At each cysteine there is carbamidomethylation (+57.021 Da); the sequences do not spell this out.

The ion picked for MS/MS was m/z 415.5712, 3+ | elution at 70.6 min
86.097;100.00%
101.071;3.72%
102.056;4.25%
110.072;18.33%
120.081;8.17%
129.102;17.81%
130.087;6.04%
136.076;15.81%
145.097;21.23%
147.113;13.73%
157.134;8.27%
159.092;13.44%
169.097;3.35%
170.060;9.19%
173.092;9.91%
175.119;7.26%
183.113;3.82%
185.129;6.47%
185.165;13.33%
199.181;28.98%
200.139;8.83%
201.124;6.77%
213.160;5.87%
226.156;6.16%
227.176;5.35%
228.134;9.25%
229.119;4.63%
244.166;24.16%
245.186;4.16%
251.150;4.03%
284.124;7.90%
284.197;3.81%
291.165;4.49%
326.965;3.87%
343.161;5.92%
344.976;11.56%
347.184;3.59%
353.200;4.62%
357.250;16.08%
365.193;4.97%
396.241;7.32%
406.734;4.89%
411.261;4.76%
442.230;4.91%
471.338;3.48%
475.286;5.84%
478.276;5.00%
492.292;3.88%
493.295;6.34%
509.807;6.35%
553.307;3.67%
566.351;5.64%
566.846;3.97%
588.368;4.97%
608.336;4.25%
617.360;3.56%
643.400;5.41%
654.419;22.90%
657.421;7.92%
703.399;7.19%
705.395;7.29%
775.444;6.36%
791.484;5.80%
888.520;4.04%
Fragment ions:
86.097 L/I immonium
120.081 F immonium
129.102 y1-H2O
130.087 y1-NH3
147.113 y1
157.134 a2
185.129 b2
291.165 y3
353.200 y7^2
608.336 y6
705.395 y7
Proposed sequence: IAAANVPAFVSGK, probability 85%; alternatively anything else, probability 15%
Molecular formula: C57H93N15O16 | Error: -0.6 ppm | Share of listed intensity explained: 30% | Bonds covered: 5 of 12 | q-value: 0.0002 | From protein: DNA-binding protein HU-alpha (hupA, P0ACF2) | Taxon: Escherichia coli | Observed mass: 1243.692 Da | Order taken from the database: I1-A2, A3-V6, A8-V10, S11-G12

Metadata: Sampled organism(s): Escherichia coli. The sample: strain: K-12; material: cell pellet; medium: M9 minimal medium with glucose. Proteolysis: trypsin. MS2 spectra: HCD, acquired on Q Exactive Plus.